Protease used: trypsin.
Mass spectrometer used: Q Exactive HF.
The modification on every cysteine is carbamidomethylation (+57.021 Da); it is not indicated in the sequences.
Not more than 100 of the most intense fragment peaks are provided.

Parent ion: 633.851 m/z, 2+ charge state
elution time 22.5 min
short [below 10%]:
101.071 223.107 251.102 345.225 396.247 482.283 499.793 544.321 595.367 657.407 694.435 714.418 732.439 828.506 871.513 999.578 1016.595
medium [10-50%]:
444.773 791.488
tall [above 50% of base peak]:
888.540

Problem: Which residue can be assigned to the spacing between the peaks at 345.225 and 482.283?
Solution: Gap of 137.058 observed, consistent with residue mass 137.059 for histidine (H).

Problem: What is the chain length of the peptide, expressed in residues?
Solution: The peptide is 11 residues long.

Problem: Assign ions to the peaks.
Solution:
m/z 345.225: y3
m/z 482.283: y4
m/z 595.367: y5
m/z 694.435: y6
m/z 791.488: y7
m/z 396.247: y7 2+
m/z 888.540: y8
m/z 444.773: y8 2+
m/z 1016.595: y9
m/z 251.102: b2
m/z 871.513: y8-NH3
m/z 999.578: y9-NH3
m/z 223.107: a2
m/z 544.321: int. PPVIH
m/z 657.407: int. PPVIHL
m/z 101.071: imm. Q

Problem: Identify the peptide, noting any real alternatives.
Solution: SYQPPVIHLGR
Posterior probability: 0.99

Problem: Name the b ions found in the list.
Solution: b2.

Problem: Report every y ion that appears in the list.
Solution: y3, y4, y5, y6, y7, y8 and y9.

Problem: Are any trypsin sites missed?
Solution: None were missed.

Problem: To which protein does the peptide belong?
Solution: ATP synthase subunit alpha (PPAR00522_LOCUS16928, A0A7S0V9Y1, Polytomella parva), residues 76 to 86.